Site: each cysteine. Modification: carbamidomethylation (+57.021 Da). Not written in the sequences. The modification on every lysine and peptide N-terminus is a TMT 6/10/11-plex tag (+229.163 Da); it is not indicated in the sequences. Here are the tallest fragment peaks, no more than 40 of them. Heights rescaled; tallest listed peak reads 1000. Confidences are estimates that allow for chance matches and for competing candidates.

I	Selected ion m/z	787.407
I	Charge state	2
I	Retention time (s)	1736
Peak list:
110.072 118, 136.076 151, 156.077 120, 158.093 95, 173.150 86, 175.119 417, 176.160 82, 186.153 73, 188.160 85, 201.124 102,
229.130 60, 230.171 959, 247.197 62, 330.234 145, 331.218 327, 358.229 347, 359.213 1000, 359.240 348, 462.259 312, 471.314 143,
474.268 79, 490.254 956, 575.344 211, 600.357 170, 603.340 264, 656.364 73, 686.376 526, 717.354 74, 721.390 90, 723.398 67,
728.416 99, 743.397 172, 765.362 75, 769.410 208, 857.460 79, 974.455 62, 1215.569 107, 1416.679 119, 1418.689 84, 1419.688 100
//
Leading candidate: QLEQENEDLAR 99%
Mods: only the fixed ones; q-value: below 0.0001
Peak assignments:
* 175.119 = y_1 +R
* 359.240 = y_3 +LA
* 474.268 = y_4 +D
* 717.354 = y_6 +NE
* 974.455 = y_8 +QE
* 358.229 = b_1 +Q
* 471.314 = b_2 +L
* 600.357 = b_3 +E
* 728.416 = b_4 +Q
* 857.460 = b_5 +E
* 1215.569 = b_8 +NED
* 158.093 = y_1-NH3
* 229.130 = y_2-NH3
* 330.234 = a_1
* 230.171 = cleaved tag

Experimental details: The sample under study is from Mus musculus. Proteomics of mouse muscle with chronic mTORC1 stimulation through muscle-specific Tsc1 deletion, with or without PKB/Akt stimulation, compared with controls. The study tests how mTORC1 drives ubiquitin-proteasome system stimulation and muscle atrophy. Recorded for this sample: material: skeletal muscle. Proteolytic enzyme: trypsin. Tandem mass spectra were obtained on Q Exactive HF.